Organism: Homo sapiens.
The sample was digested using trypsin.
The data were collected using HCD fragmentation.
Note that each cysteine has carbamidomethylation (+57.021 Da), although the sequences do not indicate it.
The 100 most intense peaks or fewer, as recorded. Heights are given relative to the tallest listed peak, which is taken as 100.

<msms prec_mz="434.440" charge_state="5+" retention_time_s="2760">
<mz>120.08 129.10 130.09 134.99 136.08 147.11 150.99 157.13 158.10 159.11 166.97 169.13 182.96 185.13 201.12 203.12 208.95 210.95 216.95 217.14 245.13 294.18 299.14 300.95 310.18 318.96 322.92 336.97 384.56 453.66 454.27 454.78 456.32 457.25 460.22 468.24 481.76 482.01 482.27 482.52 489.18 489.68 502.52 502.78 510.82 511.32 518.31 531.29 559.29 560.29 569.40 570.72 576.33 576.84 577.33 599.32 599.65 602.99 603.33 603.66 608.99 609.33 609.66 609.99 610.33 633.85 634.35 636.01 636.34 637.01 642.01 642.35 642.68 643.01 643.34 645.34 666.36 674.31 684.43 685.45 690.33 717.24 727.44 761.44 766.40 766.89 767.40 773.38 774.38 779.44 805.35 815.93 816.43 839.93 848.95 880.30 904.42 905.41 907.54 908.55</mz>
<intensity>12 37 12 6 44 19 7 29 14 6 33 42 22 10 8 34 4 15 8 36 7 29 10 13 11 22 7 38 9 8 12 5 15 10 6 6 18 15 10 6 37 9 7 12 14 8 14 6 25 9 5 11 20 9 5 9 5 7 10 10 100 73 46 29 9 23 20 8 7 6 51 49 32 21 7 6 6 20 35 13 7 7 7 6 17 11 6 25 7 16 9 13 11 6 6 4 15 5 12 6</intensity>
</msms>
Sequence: IMVSRSEVDMLKIRSEFK
Probability: 0.90
Alternative assignments: none found
Calculated monoisotopic mass: 2167.1493 Da
Bonds covered: 9 of 17
Observed mass: 2167.164 Da
Order not fixed by the main ion series: I1-M2, S4-V8, M10-L11, R14-E16
Identified fragments: 120.08 Imm-F, 129.10 y1-H2O, 130.09 y1-NH3, 147.11 y1, 217.14 a2, 245.13 b2, 294.18 y2, 384.56 y9 3+, 454.27 y7 2+, 454.78 y7 2+ isotope, 460.22 int(SRSE), 576.33 y9 2+, 576.84 y9 2+ isotope, 577.33 y9 2+ 2nd isotope, 608.99 y15 3+, 609.33 y15 3+ isotope, 609.66 y15 3+ 2nd isotope, 609.99 y15 3+ 3rd isotope, 633.85 y10 2+, 634.35 y10 2+ isotope, 642.01 y16 3+, 642.35 y16 3+ isotope, 642.68 y16 3+ 2nd isotope, 643.01 y16 3+ 3rd isotope, 666.36 y5, 761.44 y6-H2O, 779.44 y6, 907.54 y7, 908.55 y7 isotope